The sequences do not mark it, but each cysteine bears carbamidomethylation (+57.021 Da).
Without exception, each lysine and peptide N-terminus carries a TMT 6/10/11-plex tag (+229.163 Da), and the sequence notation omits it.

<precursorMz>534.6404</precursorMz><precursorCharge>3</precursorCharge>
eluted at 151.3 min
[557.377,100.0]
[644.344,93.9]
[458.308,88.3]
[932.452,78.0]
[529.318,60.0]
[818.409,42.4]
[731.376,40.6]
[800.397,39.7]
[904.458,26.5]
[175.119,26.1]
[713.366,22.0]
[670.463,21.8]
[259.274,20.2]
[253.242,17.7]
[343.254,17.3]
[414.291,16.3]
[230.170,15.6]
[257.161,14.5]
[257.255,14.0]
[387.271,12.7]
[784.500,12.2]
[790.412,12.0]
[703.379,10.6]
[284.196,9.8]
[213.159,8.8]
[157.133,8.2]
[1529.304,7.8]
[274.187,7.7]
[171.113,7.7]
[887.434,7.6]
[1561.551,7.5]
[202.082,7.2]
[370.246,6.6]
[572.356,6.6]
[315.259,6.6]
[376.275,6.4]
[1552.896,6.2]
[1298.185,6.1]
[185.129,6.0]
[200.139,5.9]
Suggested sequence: LADDSSNIVALVR [very high]
Modifications: only the fixed ones; Chemical formula: C66[13C]4H121N18[15N]O23; Theoretical neutral mass: 1600.8987 Da; Mass error: +0.4 ppm; Intensity explained: 89%; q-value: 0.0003; Source protein: Integrin beta (MGAL_10B081460, A0A8B6DS00); Taxon: Mytilus galloprovincialis; Order taken from the database: none
Peak identities: 175.12 = y1, 274.19 = y2, 387.27 = y3, 458.31 = y4, 557.38 = y5, 670.46 = y6, 784.50 = y7, 343.25 = b1, 414.29 = b2, 529.32 = b3, 644.34 = b4, 731.38 = b5, 818.41 = b6, 932.45 = b7, 257.16 = y2-17, 370.25 = y3-17, 713.37 = b5-18, 800.40 = b6-18, 315.26 = a1, 703.38 = a5, 790.41 = a6, 904.46 = a7, 157.13 = internal AL-28, 171.11 = internal VA, 185.13 = internal AL, 202.08 = internal SN, 213.16 = internal IV, 284.20 = internal IVA, 230.17 = tag ion

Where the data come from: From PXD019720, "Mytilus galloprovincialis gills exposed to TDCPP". The sample originates from Mytilus galloprovincialis. The proteins underwent trypsin digestion. These spectra were measured on LTQ Orbitrap Elite.